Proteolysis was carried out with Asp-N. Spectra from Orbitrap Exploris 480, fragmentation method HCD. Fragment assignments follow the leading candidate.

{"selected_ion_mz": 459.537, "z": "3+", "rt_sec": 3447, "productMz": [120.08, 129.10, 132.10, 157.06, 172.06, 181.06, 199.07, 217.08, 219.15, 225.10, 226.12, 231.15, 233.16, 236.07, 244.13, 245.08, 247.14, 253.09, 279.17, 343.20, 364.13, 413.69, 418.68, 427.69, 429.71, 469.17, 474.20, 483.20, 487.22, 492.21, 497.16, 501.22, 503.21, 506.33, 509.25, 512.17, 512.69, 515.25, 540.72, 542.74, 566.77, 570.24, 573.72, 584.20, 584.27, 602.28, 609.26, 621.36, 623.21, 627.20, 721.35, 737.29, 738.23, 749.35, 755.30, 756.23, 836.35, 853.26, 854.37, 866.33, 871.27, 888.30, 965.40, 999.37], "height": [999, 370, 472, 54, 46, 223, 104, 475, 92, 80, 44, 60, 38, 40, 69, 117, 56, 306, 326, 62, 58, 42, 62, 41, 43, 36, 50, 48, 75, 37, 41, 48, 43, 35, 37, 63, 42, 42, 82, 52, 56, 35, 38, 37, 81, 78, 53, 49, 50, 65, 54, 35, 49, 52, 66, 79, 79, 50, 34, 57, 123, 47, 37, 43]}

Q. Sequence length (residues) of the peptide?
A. Number of residues: 12.

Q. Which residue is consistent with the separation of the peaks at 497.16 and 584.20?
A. The gap equals 87.04 and corresponds to serine (S), which has a residue mass of 87.03.

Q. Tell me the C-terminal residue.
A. It is leucine or isoleucine (L/I).

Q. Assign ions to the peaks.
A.
m/z 132.10: y1
m/z 279.17: y2
m/z 506.33: y4
m/z 621.36: y5
m/z 509.25: y9^2+
m/z 566.77: y10^2+
m/z 245.08: b2
m/z 497.16: b4
m/z 584.20: b5
m/z 871.27: b8
m/z 999.37: b9
m/z 623.21: b6-H2O
m/z 738.23: b7-H2O
m/z 853.26: b8-H2O
m/z 540.72: b10-H2O^2+
m/z 217.08: a2
m/z 469.17: a4
m/z 219.15: int. VF-CO
m/z 225.10: int. HS
m/z 244.13: int. DK
m/z 247.14: int. VF
m/z 253.09: int. DH
m/z 343.20: int. DKV
m/z 120.08: immonium F

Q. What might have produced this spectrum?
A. {"DEDHSGDDKVFL": "99%"}

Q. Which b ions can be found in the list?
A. b2, b4, b5, b8 and b9.

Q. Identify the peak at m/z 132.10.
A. At m/z 132.10: y1, corresponding to the last residue (L), charge 1+.

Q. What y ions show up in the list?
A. y1, y2, y4, y5, y9 and y10.

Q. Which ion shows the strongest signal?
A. m/z 120.08 corresponds to immonium F, i.e. the immonium ion of phenylalanine.